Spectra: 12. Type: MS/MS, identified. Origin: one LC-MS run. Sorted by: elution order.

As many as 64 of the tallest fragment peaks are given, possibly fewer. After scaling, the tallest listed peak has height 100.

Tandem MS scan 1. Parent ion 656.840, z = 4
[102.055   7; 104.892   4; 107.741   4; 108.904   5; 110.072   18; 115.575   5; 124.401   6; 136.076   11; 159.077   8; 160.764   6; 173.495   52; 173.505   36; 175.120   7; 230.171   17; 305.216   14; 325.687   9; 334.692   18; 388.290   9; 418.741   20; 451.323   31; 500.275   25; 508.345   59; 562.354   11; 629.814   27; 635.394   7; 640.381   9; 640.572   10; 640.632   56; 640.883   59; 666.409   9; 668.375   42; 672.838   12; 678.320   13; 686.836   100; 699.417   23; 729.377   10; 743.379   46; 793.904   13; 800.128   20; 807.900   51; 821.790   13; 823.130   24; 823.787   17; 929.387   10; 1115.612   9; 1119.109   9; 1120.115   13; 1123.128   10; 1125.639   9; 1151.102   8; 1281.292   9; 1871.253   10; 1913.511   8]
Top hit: [TMTpro]-TGVHHYSGN[Deamidated]NIELGTAC[Carbamidomethyl]GK[TMTpro] [0.90]
Molecular formula: C100[13C]14H180N28[15N]4O36S
Monoisotopic mass: 2623.3310 Da
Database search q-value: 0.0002
Fragment assignments:
686.836: b10 2+
508.345: y2
807.900: b12 2+
743.379: b11 2+
668.375: y3
451.323: y1
629.814: b9 2+
500.275: b6 2+
699.417: b4
418.741: b5 2+
110.072: immonium H
334.692: y3 2+
305.216: whole tag
678.320: b10-NH3 2+
136.076: immonium Y
562.354: b3
159.077: internal-GT
102.055: immonium E

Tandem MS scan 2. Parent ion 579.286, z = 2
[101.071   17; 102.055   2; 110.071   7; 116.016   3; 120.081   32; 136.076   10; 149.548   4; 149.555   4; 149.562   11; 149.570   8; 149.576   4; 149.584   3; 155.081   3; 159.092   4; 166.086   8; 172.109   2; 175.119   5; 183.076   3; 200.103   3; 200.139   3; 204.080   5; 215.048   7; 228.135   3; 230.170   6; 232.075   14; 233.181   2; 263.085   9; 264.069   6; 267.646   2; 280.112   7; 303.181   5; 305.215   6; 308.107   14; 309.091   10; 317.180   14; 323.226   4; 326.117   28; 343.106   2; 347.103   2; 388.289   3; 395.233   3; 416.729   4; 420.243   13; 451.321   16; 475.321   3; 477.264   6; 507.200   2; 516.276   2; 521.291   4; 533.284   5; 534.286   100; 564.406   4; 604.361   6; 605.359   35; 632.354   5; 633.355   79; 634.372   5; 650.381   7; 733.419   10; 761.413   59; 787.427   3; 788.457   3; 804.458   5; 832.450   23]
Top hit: [TMTpro]-DGGVQAC[Carbamidomethyl]F [0.90]
Molecular formula: C43[13C]7H77N11[15N]2O16S
Monoisotopic mass: 1156.5507 Da
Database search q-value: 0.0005
Fragment assignments:
534.286: b3
633.355: b4
761.413: b5
605.359: a4
120.081: immonium F
326.117: y2
832.450: b6
101.071: immonium Q
308.107: y2-H2O
232.075: internal-AC[Carbamidomethyl]
420.243: b1
733.419: a5
166.086: y1
305.215: whole tag
477.264: b2
204.080: internal-AC[Carbamidomethyl]-CO
804.458: a6
228.135: internal-VQ
200.139: internal-VQ-CO
200.103: internal-QA
172.109: internal-QA-CO
516.276: b3-H2O
507.200: y4-H2O

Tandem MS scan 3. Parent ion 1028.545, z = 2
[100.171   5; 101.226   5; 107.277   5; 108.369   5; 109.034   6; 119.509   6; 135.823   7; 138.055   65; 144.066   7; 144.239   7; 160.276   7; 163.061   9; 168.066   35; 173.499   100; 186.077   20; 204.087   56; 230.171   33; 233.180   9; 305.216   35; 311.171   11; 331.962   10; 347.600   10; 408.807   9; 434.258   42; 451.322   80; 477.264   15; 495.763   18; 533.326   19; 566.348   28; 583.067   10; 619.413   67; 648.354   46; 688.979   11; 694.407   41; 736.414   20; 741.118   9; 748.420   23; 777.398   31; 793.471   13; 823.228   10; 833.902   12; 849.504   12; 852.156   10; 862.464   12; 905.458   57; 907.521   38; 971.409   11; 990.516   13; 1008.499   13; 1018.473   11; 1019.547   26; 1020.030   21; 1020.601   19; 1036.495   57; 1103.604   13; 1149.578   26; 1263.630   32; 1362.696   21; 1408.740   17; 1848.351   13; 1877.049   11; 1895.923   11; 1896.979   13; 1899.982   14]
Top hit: [TMTpro]-EVDEQMLNVQN[Deamidated]K[TMTpro] [0.99]
Molecular formula: C75[13C]14H148N18[15N]4O30S
Monoisotopic mass: 2055.0804 Da
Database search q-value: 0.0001
Fragment assignments:
451.322: y1
1036.495: b6
905.458: b5
648.354: b3
434.258: b1
694.407: y3
907.521: y5
305.216: whole tag
1263.630: b8
777.398: b4
566.348: y2
1149.578: b7
1019.547: parent-H2O 2+
1362.696: b9
1020.030: parent-NH3 2+
533.326: b2
1020.601: y6
1408.740: y9
1008.499: a6
793.471: y4

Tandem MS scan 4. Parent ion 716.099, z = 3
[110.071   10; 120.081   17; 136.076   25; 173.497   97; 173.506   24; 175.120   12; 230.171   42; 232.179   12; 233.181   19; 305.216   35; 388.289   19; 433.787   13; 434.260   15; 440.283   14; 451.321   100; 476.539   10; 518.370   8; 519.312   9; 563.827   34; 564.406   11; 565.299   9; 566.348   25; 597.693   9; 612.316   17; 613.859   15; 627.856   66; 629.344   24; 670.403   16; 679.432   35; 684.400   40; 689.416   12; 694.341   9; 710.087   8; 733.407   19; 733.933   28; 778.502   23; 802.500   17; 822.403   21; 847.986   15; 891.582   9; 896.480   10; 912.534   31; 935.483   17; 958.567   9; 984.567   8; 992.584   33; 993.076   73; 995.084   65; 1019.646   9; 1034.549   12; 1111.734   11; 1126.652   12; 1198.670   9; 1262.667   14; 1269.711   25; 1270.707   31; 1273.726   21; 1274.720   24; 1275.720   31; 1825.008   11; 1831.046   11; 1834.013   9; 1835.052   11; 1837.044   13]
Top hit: [TMTpro]-K[TMTpro]EMEQLVLDK[TMTpro] isolated at M+1 [0.99]
Molecular formula: C77[13C]21H168N16[15N]6O27S
Monoisotopic mass: 2144.2697 Da
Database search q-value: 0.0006
Fragment assignments:
451.321: y1
627.856: b5 2+
684.400: b6 2+
679.432: y3
305.216: whole tag
563.827: b4 2+
733.933: b7 2+
566.348: y2
778.502: y4
847.986: b9 2+
433.787: b2 2+
1126.652: b4
891.582: y5
1019.646: y6
710.087: parent-NH3 3+

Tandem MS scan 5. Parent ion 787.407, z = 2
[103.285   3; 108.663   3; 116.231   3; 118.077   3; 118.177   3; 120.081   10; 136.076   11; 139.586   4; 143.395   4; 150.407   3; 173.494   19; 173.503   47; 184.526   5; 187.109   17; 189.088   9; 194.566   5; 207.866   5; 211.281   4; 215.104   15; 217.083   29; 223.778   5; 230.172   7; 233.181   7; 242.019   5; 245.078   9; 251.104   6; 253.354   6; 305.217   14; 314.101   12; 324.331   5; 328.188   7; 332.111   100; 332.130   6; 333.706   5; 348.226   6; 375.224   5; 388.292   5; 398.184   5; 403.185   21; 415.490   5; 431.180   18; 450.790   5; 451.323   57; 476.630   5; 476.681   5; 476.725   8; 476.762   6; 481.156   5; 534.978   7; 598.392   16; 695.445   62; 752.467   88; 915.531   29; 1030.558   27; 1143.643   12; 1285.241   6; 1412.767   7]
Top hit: SEDVLDYGPFK[TMTpro] [0.99]
Molecular formula: C66[13C]7H109N13[15N]2O23
Monoisotopic mass: 1572.7996 Da
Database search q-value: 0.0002
Fragment assignments:
332.111: b3
752.467: y4
695.445: y3
451.323: y1
217.083: b2
915.531: y5
1030.558: y6
403.185: a4
431.180: b4
187.109: internal-DV-CO
598.392: y2
215.104: internal-DV
305.217: whole tag
1143.643: y7
314.101: b3-H2O
136.076: immonium Y
120.081: immonium F
245.078: internal-ED
189.088: a2
328.188: internal-DVL

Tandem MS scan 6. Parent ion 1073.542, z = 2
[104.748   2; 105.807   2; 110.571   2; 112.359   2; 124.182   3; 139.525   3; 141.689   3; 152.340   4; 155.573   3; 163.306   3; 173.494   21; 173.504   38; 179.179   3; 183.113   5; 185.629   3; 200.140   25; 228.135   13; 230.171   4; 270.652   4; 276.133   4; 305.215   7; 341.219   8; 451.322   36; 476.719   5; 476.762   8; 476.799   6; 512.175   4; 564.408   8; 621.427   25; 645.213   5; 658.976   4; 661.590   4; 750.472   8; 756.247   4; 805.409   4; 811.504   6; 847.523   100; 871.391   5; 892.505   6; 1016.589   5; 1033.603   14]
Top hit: NLIDEDGNNQWPEGLK[TMTpro] [0.99]
Molecular formula: C87[13C]7H145N23[15N]2O32
Monoisotopic mass: 2145.0663 Da
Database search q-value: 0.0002
Fragment assignments:
847.523: y5
451.322: y1
621.427: y3
200.140: a2
1033.603: y6
228.135: b2
564.408: y2
750.472: y4
341.219: b3
305.215: whole tag
871.391: b8

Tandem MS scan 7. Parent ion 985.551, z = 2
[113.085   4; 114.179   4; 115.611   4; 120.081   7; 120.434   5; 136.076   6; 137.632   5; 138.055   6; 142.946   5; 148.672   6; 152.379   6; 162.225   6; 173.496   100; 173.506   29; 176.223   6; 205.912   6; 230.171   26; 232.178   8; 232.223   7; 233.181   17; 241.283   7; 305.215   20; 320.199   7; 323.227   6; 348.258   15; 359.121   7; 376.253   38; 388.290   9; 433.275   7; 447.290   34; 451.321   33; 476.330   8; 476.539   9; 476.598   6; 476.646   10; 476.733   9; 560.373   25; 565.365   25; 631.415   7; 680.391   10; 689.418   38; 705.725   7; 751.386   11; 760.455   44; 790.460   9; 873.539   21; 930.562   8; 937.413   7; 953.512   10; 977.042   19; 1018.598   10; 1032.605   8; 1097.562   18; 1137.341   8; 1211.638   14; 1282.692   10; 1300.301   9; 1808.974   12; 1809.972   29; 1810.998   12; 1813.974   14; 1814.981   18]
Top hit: [TMTpro]-AALEALGSC[Carbamidomethyl]LN[Deamidated]NK[TMTpro] [0.98]
Molecular formula: C72[13C]14H146N18[15N]4O27S
Monoisotopic mass: 1969.0800 Da
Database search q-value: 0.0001
Fragment assignments:
760.455: b5
689.418: b4
376.253: b1
447.290: b2
451.321: y1
565.365: y2
560.373: b3
873.539: b6
305.215: whole tag
977.042: parent-NH3 2+
1097.562: y7
348.258: a1
953.512: y5
680.391: y3
930.562: b7

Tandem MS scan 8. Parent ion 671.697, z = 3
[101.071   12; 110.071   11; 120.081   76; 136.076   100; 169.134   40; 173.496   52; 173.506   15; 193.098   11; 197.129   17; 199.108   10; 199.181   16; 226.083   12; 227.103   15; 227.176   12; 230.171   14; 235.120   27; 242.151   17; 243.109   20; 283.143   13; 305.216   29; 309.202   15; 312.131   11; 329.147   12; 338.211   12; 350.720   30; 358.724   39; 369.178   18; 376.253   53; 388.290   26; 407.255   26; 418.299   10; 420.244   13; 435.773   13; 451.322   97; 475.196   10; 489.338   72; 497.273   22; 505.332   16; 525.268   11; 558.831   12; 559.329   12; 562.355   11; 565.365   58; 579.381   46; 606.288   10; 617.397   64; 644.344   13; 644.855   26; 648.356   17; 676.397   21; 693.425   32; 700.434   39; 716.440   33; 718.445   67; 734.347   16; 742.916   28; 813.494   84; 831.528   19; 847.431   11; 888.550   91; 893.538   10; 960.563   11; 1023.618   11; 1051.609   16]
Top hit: NQSYLQLLC[Carbamidomethyl]SLQNK[TMTpro] [0.99]
Molecular formula: C81[13C]7H146N22[15N]2O27S
Monoisotopic mass: 2012.0686 Da
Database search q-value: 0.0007
Fragment assignments:
136.076: immonium Y
451.322: y1
565.365: y2
693.425: y3
305.216: whole tag
676.397: y3-NH3
243.109: b2
734.347: b6
101.071: immonium Q
226.083: b2-NH3
312.131: b3-H2O
847.431: b7
606.288: b5
475.196: b4-H2O
893.538: y5

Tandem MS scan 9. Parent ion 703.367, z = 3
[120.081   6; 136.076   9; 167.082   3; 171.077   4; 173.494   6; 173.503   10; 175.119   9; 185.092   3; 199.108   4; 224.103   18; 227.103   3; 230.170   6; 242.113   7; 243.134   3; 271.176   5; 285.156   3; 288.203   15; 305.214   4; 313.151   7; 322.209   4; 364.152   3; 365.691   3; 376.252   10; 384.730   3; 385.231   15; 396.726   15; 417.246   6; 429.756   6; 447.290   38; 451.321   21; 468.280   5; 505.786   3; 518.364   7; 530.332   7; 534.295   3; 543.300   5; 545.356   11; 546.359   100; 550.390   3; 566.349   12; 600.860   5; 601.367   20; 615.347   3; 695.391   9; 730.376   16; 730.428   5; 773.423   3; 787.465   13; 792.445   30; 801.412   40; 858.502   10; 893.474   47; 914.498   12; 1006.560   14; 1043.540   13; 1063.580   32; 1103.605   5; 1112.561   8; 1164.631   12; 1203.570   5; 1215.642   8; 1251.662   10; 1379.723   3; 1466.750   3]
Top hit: [TMTpro]-YFDALEC[Carbamidomethyl]LPEDK[TMTpro] [0.99]
Molecular formula: C83[13C]14H148N16[15N]4O29S
Monoisotopic mass: 2107.0793 Da
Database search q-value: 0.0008
Fragment assignments:
801.412: b4
792.445: y4
451.321: y1
730.376: b3
396.726: y4 2+
1043.540: b6
566.349: y2
914.498: b5
695.391: y3
136.076: immonium Y
120.081: immonium F
468.280: b1
1203.570: b7
305.214: whole tag
615.347: b2
773.423: a4

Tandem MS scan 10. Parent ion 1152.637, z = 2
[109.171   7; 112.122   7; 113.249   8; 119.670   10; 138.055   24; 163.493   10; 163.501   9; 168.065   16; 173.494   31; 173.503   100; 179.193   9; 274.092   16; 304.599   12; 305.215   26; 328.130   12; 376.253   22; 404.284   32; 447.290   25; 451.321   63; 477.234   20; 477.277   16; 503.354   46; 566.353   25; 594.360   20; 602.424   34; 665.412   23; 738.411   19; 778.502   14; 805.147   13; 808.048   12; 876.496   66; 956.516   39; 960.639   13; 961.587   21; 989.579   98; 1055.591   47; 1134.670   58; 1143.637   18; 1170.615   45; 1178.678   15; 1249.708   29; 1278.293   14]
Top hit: [TMTpro]-AAFGSFAVN[Deamidated]GPTTLVDK[TMTpro] [0.90]
Molecular formula: C93[13C]14H168N20[15N]4O31
Monoisotopic mass: 2303.2658 Da
Fragment assignments:
451.321: y1
1134.670: y8
1055.591: b8
1170.615: b9
956.516: b7
1249.708: y9
305.215: whole tag
566.353: y2
447.290: b2
665.412: y3
376.253: b1
594.360: b3
738.411: b5
1143.637: parent-H2O 2+
778.502: y4

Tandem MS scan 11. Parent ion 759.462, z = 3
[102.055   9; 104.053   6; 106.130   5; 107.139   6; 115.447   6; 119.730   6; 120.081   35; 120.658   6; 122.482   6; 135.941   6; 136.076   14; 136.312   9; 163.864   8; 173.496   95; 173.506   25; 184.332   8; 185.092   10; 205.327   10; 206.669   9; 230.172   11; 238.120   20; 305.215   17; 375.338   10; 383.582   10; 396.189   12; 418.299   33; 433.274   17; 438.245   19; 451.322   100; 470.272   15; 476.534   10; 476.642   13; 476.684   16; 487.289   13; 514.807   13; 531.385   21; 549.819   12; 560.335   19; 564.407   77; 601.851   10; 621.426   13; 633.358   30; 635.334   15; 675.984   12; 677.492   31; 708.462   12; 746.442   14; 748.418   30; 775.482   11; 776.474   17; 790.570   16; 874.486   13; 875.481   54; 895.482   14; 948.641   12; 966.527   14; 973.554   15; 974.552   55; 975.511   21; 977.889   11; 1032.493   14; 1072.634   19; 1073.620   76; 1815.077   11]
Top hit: [TMTpro]-QAQ[Deamidated]IEVVPSASALIIK[TMTpro] [0.95]
Molecular formula: C91[13C]14H180N20[15N]4O30
Monoisotopic mass: 2275.3648 Da
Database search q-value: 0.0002
Fragment assignments:
451.322: y1
564.407: y2
1073.620: b7
974.552: b6
875.481: b5
677.492: y3
633.358: b3
305.215: whole tag
433.274: b1
790.570: y4
746.442: b4
487.289: b2-NH3
948.641: y6
102.055: immonium E

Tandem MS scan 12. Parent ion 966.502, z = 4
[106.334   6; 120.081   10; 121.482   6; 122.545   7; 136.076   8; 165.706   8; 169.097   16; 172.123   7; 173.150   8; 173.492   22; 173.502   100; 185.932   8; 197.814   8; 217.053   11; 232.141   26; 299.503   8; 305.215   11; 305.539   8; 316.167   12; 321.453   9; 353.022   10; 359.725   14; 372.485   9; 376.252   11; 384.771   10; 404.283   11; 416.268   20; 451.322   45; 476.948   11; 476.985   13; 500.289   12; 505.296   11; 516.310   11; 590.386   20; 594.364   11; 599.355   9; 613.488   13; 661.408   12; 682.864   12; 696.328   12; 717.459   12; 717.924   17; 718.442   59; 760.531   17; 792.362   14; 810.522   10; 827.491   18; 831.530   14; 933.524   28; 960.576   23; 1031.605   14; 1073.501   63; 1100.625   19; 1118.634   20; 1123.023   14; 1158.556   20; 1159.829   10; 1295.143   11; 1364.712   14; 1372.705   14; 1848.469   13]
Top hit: [TMTpro]-VSVQLEASPAFLAVPEK[TMTpro]EQETYC[Carbamidomethyl]IC[Carbamidomethyl]GN[Deamidated]GR isolated at M+1 [0.85]
Molecular formula: C156[13C]14H271N39[15N]4O54S2
Monoisotopic mass: 3860.9574 Da
Fragment assignments:
1073.501: y15 2+
718.442: b4
232.141: y2
960.576: b6
1118.634: b8
590.386: b3
1158.556: y17 2+
1100.625: b8-H2O
1031.605: b7
1123.023: y16 2+
831.530: b5
316.167: internal-PAF
500.289: internal-PAFLA
305.215: whole tag
404.283: b1
120.081: immonium F
599.355: internal-PAFLAV
136.076: immonium Y

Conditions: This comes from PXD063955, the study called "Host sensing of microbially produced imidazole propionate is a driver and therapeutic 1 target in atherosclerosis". organism=Mus musculus. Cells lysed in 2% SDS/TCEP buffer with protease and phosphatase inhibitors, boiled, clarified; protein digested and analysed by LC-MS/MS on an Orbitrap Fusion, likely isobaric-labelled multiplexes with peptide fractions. Digestion protease: trypsin. The instrument in this experiment was Orbitrap Fusion; ions were fragmented by HCD.